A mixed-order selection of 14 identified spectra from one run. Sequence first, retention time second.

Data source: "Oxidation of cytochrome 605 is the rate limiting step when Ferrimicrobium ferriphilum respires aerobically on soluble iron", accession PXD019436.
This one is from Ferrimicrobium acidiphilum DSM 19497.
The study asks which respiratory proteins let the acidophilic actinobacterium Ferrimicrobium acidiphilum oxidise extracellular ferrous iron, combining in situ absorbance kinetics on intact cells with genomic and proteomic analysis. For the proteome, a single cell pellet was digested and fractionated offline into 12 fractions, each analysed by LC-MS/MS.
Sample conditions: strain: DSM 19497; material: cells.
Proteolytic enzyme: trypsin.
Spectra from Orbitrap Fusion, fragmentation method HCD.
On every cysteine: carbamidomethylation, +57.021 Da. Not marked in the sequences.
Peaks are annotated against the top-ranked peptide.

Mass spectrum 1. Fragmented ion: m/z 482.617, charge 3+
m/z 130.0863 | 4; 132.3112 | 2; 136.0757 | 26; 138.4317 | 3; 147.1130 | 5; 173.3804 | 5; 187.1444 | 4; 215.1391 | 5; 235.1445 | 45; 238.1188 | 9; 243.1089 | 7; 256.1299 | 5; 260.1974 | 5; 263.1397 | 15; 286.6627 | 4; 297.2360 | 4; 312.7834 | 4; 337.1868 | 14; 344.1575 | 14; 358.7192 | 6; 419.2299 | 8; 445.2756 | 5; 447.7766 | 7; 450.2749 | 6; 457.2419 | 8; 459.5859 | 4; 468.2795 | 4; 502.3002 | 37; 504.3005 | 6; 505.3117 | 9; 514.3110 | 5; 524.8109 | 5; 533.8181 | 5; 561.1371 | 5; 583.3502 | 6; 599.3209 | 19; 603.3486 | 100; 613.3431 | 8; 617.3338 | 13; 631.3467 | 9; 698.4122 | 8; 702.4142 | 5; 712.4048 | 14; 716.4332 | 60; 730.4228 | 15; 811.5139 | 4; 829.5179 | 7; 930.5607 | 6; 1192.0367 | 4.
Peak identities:
ion	m/z
y1 +K	147.1130
y2 +I	260.1974
y4 +NA	445.2756
y5 +G	502.3002
y6 +T	603.3486
y7 +L	716.4332
y7²⁺	358.7192
y8 +L	829.5179
y9 +T	930.5607
y10²⁺ +P	514.3110
b2 +YV	263.1397
b4 +VG	419.2299
b6 +PT	617.3338
b7 +L	730.4228
y1-NH3	130.0863
y8-H2O	811.5139
y10-H2O²⁺	505.3117
y11-H2O²⁺	533.8181
y12-H2O²⁺	583.3502
b6-H2O	599.3209
b7-H2O	712.4048
a2	235.1445
internal-TL-CO	187.1444
internal-TL	215.1391
internal-GPT-H2O	238.1188
internal-GNA	243.1089
internal-GPT	256.1299
internal-TGNA	344.1575
immonium Y	136.0757
ID: YVVGPTLLTGNAIK
Est. probability: 99%
Not ruled out: nothing close
tR = 39.1 min

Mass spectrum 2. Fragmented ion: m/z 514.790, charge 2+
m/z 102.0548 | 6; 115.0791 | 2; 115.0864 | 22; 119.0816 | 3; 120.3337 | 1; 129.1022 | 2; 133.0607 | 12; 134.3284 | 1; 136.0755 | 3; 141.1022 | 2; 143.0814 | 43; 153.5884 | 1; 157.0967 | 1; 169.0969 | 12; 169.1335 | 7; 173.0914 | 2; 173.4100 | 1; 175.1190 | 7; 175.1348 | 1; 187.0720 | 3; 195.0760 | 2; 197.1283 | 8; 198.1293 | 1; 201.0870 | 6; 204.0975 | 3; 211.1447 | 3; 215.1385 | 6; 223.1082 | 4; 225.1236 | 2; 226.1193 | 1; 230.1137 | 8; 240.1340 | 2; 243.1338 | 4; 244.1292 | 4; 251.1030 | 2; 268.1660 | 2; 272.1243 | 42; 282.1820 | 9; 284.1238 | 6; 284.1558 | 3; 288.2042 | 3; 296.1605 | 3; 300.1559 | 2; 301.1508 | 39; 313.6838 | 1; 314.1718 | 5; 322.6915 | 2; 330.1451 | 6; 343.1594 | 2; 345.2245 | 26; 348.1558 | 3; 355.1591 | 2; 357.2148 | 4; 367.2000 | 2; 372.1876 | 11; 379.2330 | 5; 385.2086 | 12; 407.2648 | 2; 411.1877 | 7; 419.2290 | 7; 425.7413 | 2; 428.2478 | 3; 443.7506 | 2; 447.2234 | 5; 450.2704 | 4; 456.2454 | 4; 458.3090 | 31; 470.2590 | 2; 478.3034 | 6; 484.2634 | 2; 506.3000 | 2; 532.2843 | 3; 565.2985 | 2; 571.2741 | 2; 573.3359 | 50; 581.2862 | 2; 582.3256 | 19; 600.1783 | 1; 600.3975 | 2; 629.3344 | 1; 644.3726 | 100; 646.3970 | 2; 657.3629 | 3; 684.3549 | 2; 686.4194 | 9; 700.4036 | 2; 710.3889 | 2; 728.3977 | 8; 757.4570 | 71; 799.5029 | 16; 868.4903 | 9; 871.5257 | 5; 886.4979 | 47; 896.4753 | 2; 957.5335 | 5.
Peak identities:
ion	m/z
y1 +R	175.1190
y2 +L	288.2042
y3 +G	345.2245
y4 +L	458.3090
y5 +D	573.3359
y6 +A	644.3726
y6²⁺	322.6915
y7 +L	757.4570
y7²⁺	379.2330
y8 +E	886.4979
y8²⁺	443.7506
y9 +A	957.5335
b2 +AA	143.0814
b3 +E	272.1243
b4 +L	385.2086
b5 +A	456.2454
b6 +D	571.2741
b7 +L	684.3549
y6-H2O²⁺	313.6838
y8-H2O	868.4903
b4-H2O	367.2000
a2	115.0864
a3	244.1292
a4	357.2148
a5	428.2478
internal-AE-CO	173.0914
internal-AD	187.0720
internal-AE	201.0870
internal-EL-CO	215.1385
internal-EL-H2O	225.1236
internal-EL	243.1338
internal-AEL-H2O	296.1605
internal-LAD	300.1559
internal-AEL	314.1718
immonium E	102.0548
ID: AAELADLGLR
Est. probability: 99%
Not ruled out: nothing close
tR = 31.2 min

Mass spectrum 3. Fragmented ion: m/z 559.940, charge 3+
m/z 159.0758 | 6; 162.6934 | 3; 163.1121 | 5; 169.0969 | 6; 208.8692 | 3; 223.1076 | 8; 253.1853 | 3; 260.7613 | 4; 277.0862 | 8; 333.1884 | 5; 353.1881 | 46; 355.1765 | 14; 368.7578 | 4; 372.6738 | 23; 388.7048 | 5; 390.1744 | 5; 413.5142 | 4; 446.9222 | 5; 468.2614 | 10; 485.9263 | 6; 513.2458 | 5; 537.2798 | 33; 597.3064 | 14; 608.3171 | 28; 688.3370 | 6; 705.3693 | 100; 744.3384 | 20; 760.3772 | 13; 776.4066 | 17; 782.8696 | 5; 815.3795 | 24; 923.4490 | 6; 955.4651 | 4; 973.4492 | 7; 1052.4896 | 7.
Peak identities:
ion	m/z
y3 +SAR	333.1884
y5 +GF	537.2798
y6 +A	608.3171
y7 +P	705.3693
y7²⁺	353.1881
y8 +A	776.4066
y8²⁺	388.7048
y9 +M[Oxidation]	923.4490
y10 +E	1052.4896
y14²⁺	760.3772
b2 +SA	159.0758
b5 +PAW	513.2458
b9	973.4492
y7-NH3	688.3370
internal-AP	169.0969
internal-EM[Oxidation]	277.0862
internal-PAW	355.1765
internal-PAWL	468.2614
internal-PAWLE	597.3064
internal-PAWLEM[Oxidation]	744.3384
ID: SAPAWLEM[Oxidation]APAGFSAR
Est. probability: 99%
Not ruled out: nothing close
tR = 34.9 min

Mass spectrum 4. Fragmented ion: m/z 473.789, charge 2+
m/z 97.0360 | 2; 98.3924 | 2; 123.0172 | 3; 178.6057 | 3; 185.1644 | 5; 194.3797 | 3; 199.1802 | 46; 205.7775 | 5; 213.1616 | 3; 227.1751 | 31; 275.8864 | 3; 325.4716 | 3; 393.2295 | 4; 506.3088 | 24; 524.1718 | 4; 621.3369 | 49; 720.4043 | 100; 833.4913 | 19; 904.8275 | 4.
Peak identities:
ion	m/z
y3 +FAR	393.2295
y4 +L	506.3088
y5 +D	621.3369
y6 +V	720.4043
y7 +L	833.4913
b2 +LL	227.1751
a2	199.1802
internal-LV-CO	185.1644
internal-LV	213.1616
ID: LLVDLFAR
Est. probability: 99%
Not ruled out: nothing close
tR = 40.5 min

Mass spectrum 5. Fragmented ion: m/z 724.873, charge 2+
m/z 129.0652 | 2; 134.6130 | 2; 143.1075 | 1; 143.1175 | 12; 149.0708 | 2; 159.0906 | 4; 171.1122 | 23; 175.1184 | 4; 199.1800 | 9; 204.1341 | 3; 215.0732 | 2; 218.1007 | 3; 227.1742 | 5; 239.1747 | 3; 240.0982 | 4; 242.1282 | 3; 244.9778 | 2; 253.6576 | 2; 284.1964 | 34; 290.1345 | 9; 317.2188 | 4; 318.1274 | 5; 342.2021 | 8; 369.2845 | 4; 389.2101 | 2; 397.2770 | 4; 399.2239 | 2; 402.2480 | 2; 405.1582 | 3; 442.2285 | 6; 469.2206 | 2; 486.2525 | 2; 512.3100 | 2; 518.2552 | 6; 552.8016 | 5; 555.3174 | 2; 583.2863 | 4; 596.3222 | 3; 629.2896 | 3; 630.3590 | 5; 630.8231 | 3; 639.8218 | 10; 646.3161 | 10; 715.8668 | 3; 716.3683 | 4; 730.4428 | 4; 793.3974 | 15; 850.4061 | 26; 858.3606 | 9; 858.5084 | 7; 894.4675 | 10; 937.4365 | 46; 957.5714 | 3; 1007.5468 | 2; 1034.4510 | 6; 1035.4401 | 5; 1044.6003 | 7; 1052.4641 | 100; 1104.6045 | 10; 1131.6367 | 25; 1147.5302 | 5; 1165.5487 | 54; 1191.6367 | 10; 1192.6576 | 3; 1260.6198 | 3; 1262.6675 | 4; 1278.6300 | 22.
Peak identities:
ion	m/z
y1 +R	175.1184
y3 +VD	389.2101
y4 +E	518.2552
y5 +Q	646.3161
y7 +GF	850.4061
y8 +S	937.4365
y8²⁺	469.2206
y9 +D	1052.4641
y10 +L	1165.5487
y10²⁺	583.2863
y11 +L	1278.6300
y11²⁺	639.8218
b2 +AV	171.1122
b3 +L	284.1964
b4 +L	397.2770
b5 +D	512.3100
y5-NH3	629.2896
y9-H2O	1034.4510
y9-NH3	1035.4401
y10-H2O	1147.5302
y11-H2O	1260.6198
y11-H2O²⁺	630.8231
a2	143.1175
a4	369.2845
parent-H2O²⁺	715.8668
parent-NH3²⁺	716.3683
internal-LL-CO	199.1800
internal-LL	227.1742
internal-LLD	342.2021
ID: AVLLDSGFQEVDR
Est. probability: 99%
Not ruled out: nothing close
Apparently also in the isolation window: WMSSVQAQTILGK (2+), giving y2 204.1341, y3 317.2188, b2 318.1274, b3 405.1582, y7 730.4428, y8 858.5084, y9 957.5714, y10 1044.6003, y11 1131.6367
tR = 33.0 min

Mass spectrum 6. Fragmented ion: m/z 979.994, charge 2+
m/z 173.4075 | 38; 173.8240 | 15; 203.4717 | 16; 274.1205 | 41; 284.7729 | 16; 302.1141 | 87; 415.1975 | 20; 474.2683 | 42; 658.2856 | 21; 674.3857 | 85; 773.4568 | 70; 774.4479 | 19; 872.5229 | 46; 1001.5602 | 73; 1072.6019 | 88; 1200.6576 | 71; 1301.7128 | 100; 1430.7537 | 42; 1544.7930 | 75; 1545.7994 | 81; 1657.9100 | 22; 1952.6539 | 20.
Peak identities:
ion	m/z
y4	474.2683
y6 +SL	674.3857
y7 +V	773.4568
y8 +V	872.5229
y9 +E	1001.5602
y10 +A	1072.6019
y11 +Q	1200.6576
y12 +T	1301.7128
y13 +E	1430.7537
y14 +N	1544.7930
b2 +DW	302.1141
b3 +I	415.1975
b5 +NE	658.2856
a2	274.1205
y14 13C	1545.7994
ID: DWINETQAEVVSLGELR
Est. probability: 99%
Not ruled out: nothing close
tR = 45.0 min

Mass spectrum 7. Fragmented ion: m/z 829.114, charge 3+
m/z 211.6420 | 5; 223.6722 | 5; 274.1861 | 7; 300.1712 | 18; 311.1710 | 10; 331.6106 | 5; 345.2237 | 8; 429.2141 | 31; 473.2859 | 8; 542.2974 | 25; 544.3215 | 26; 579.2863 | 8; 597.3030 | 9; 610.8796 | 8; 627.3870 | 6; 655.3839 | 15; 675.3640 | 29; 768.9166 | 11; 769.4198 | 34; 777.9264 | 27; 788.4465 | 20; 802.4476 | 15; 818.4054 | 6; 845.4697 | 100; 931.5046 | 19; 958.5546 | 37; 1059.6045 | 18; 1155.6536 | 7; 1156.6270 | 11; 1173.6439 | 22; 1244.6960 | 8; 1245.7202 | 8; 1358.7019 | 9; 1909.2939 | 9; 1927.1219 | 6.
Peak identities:
ion	m/z
y2 +VR	274.1861
y3 +A	345.2237
y4 +Q	473.2859
y5 +A	544.3215
y6 +M	675.3640
y7 +L	788.4465
y8 +G	845.4697
y9 +L	958.5546
y10 +T	1059.6045
y11 +N	1173.6439
y12 +A	1244.6960
y15²⁺ +PVN	777.9264
b2 +IW	300.1712
b3 +E	429.2141
b4 +L	542.2974
b5 +L	655.3839
b6 +F	802.4476
b7 +E	931.5046
y11-NH3	1156.6270
y15-H2O²⁺	768.9166
y15-NH3²⁺	769.4198
a5	627.3870
internal-PVN	311.1710
internal-PVNANT	597.3030
ID: IWELLFEPVNANTLGLMAQAVR
Est. probability: 99%
Not ruled out: nothing close
tR = 52.4 min

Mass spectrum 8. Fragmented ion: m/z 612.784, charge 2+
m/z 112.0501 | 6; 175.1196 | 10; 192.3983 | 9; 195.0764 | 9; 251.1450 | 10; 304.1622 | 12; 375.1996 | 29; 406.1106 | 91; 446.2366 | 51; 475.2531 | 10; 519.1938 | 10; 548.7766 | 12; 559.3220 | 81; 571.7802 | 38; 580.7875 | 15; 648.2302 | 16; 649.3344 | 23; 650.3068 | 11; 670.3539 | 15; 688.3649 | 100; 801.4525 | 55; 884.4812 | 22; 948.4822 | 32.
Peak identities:
ion	m/z
y1 +R	175.1196
y2 +E	304.1622
y3 +A	375.1996
y4 +A	446.2366
y5 +L	559.3220
y6 +E	688.3649
y7 +L	801.4525
y8 +M[Oxidation]	948.4822
y6-H2O	670.3539
y8-CH4SO	884.4812
b3-H2O	406.1106
b4-H2O	519.1938
parent-CH4SO²⁺	580.7875
ID: EM[Oxidation]M[Oxidation]LELAAER
Est. probability: 99%
Not ruled out: nothing close
tR = 28.5 min

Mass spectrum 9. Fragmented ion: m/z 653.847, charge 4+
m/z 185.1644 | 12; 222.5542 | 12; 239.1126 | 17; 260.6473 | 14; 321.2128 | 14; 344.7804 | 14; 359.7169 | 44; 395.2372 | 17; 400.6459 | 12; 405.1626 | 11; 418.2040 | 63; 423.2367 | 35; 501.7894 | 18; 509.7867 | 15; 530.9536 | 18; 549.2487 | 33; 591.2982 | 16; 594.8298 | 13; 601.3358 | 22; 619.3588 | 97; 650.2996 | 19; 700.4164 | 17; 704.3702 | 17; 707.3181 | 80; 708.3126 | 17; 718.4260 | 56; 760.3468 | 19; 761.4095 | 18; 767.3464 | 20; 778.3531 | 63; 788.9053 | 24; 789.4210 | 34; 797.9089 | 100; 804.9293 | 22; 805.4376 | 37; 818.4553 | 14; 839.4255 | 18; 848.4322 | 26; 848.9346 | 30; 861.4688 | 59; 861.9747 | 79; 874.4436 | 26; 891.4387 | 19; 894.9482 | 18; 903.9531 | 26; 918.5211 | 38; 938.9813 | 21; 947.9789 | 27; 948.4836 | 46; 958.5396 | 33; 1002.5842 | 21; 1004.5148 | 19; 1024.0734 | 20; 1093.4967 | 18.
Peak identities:
ion	m/z
y4	418.2040
y5 +M	549.2487
y6 +T	650.2996
y7 +G	707.3181
y8 +A	778.3531
y9 +L	891.4387
y10 +L	1004.5148
y12²⁺ +LA	594.8298
y16²⁺	797.9089
y17²⁺ +T	848.4322
y19²⁺ +AQ	947.9789
b2 +HT	239.1126
b4 +LA	423.2367
b5²⁺ +P	260.6473
b6 +V	619.3588
b7 +V	718.4260
b7²⁺	359.7169
b8²⁺ +A	395.2372
b10²⁺ +QT	509.7867
b16²⁺	804.9293
b17²⁺ +L	861.4688
y8-H2O	760.3468
y16-H2O²⁺	788.9053
y17-H2O²⁺	839.4255
y18-NH3²⁺	903.9531
y19-H2O²⁺	938.9813
b7-H2O	700.4164
b16²⁺ 13C	805.4376
y17²⁺ 13C	848.9346
b17²⁺ 13C	861.9747
y19²⁺ 13C	948.4836
ID: HTLAPVVAQTPDGHLALLAGTMGADR
Est. probability: 99%
Not ruled out: nothing close
tR = 39.0 min

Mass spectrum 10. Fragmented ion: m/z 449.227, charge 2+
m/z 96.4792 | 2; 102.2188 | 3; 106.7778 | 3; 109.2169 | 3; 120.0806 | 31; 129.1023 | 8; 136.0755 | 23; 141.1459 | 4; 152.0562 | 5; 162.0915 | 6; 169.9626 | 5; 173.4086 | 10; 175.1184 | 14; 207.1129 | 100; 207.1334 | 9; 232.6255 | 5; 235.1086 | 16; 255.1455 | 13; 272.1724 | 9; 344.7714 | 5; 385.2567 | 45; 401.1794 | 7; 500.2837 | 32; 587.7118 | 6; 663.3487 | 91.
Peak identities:
ion	m/z
y1 +R	175.1184
y2 +P	272.1724
y3 +I	385.2567
y4 +D	500.2837
y5 +Y	663.3487
b2 +SF	235.1086
y2-NH3	255.1455
a2	207.1129
immonium F	120.0806
immonium Y	136.0755
ID: SFYDIPR
Est. probability: 99%
Not ruled out: nothing close
tR = 29.3 min

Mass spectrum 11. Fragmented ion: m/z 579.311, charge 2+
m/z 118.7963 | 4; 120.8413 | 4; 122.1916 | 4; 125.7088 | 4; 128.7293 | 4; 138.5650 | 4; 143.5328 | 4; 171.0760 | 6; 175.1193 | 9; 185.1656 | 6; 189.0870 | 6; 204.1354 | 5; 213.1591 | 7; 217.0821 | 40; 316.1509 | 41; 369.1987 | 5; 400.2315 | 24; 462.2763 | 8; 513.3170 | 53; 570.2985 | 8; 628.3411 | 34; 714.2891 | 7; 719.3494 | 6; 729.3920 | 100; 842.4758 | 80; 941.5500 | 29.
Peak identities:
ion	m/z
y1 +R	175.1193
y3 +PQ	400.2315
y4 +L	513.3170
y5 +D	628.3411
y6 +T	729.3920
y7 +L	842.4758
y8 +V	941.5500
b2 +TD	217.0821
b3 +V	316.1509
a2	189.0870
internal-VL-CO	185.1656
internal-VL	213.1591
ID: TDVLTDLPQR
Est. probability: 99%
Not ruled out: nothing close
tR = 29.2 min

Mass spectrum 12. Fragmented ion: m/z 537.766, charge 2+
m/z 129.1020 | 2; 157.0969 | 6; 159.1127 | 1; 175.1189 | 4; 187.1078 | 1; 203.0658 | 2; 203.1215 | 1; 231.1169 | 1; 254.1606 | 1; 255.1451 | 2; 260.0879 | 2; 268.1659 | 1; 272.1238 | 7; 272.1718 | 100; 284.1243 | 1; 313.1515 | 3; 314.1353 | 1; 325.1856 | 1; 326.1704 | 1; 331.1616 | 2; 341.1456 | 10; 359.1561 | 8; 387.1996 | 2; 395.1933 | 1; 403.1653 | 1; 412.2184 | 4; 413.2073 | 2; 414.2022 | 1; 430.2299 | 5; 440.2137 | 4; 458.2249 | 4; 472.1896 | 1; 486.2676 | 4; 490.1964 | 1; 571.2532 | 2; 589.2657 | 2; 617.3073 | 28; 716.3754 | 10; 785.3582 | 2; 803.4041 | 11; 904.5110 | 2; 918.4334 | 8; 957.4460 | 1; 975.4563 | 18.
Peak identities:
ion	m/z
y1 +R	175.1189
y2 +P	272.1718
y3 +D	387.1996
y4 +V	486.2676
y5 +M	617.3073
y6 +V	716.3754
y7 +S	803.4041
y8 +D	918.4334
y9 +G	975.4563
b2 +VG	157.0969
b3 +D	272.1238
b4 +S	359.1561
b5 +V	458.2249
b6 +M	589.2657
y2-H2O	254.1606
y2-NH3	255.1451
y9-H2O	957.4460
b4-H2O	341.1456
b5-H2O	440.2137
b6-H2O	571.2532
a2	129.1020
a4	331.1616
a5	430.2299
internal-SV-CO	159.1127
internal-SV	187.1078
internal-DS	203.0658
internal-VM-CO	203.1215
internal-VM	231.1169
internal-GDS	260.0879
ID: VGDSVMVDPR
Est. probability: 99%
Not ruled out: nothing close
tR = 24.4 min

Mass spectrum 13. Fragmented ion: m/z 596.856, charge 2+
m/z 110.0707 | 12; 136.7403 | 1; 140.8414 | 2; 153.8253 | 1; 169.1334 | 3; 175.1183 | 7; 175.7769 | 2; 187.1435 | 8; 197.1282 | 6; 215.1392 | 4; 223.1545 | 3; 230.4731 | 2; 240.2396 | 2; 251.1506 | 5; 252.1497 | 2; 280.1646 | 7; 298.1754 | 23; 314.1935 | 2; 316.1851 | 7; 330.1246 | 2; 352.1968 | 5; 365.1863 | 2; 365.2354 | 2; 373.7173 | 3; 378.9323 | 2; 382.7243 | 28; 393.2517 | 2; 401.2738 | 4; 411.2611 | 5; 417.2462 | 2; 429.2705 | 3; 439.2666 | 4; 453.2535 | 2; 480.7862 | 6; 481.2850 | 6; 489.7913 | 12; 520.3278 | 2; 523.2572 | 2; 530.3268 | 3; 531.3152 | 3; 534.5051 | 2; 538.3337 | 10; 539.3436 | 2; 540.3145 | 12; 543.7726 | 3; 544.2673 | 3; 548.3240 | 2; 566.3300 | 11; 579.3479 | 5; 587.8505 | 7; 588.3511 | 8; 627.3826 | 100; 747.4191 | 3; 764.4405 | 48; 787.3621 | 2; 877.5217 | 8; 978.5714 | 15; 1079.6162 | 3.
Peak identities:
ion	m/z
y1 +R	175.1183
y3 +LE	417.2462
y4 +I	530.3268
y5 +P	627.3826
y5²⁺	314.1935
y6 +H	764.4405
y6²⁺	382.7243
y7 +I	877.5217
y7²⁺	439.2666
y8 +T	978.5714
y8²⁺	489.7913
y9 +T	1079.6162
y9²⁺	540.3145
b2 +LT	215.1392
b3 +T	316.1851
b4 +I	429.2705
b5 +H	566.3300
y6-NH3	747.4191
y6-H2O²⁺	373.7173
y8-H2O²⁺	480.7862
b2-H2O	197.1282
b3-H2O	298.1754
b4-H2O	411.2611
b5-H2O	548.3240
a2	187.1435
a4	401.2738
a5	538.3337
parent-H2O²⁺	587.8505
internal-IH-CO	223.1545
internal-IH	251.1506
internal-TIH	352.1968
immonium H	110.0707
y8-H2O²⁺ 13C	481.2850
parent-H2O²⁺ 13C	588.3511
ID: LTTIHPILER
Est. probability: 99%
Not ruled out: nothing close
tR = 25.4 min

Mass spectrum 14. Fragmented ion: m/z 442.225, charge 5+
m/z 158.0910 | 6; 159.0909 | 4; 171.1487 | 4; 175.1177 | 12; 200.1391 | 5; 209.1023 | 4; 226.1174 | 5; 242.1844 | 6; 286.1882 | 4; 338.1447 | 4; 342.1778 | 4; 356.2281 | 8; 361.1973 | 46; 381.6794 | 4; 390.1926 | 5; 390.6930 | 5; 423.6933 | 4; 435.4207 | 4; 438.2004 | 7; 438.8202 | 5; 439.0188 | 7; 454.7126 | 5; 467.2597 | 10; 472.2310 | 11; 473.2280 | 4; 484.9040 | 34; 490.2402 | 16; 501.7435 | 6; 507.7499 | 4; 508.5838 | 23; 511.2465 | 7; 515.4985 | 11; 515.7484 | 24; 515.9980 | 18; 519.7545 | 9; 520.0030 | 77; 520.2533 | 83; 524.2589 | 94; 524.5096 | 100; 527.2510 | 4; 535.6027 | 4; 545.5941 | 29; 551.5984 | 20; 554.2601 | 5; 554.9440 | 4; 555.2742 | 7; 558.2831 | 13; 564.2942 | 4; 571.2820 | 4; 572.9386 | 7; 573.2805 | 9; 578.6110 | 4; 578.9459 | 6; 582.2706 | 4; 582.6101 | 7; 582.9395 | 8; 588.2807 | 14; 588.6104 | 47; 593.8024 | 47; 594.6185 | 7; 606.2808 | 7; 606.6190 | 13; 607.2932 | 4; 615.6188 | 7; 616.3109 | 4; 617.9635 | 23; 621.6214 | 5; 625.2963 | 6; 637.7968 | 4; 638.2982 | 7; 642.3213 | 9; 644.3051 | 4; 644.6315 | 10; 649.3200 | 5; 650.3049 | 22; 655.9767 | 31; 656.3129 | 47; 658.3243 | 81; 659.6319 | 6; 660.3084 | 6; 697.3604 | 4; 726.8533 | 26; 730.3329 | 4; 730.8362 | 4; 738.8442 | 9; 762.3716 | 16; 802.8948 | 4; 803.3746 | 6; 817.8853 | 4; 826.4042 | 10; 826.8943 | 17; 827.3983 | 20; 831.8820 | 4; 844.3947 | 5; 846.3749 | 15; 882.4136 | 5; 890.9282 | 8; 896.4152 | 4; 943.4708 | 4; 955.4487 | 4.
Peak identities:
ion	m/z
y1 +R	175.1177
y2 +W	361.1973
y3 +E	490.2402
y7	846.3749
y7²⁺	423.6933
y8²⁺ +R	501.7435
y9²⁺ +I	558.2831
y10²⁺ +A	593.8024
y11²⁺ +E	658.3243
y12²⁺ +H	726.8533
y12³⁺	484.9040
y13²⁺ +A	762.3716
y13³⁺	508.5838
y14²⁺ +E	826.8943
y14³⁺	551.5984
y15²⁺ +Q	890.9282
y16³⁺ +A	617.9635
y17³⁺ +N	655.9767
b2 +IK	242.1844
b3 +N	356.2281
b17³⁺	616.3109
y1-NH3	158.0910
y3-H2O	472.2310
y11-H2O²⁺	649.3200
y14-H2O²⁺	817.8853
y15-NH3²⁺	882.4136
parent-NH3⁵⁺	438.8202
internal-EAH	338.1447
immonium W	159.0909
parent-NH3⁵⁺ 13C	439.0188
y17³⁺ 13C	656.3129
y14²⁺ 13C	827.3983
ID: IKNAQEAHEAIRPSGDEWR
Est. probability: 99%
Not ruled out: nothing close
tR = 20.6 min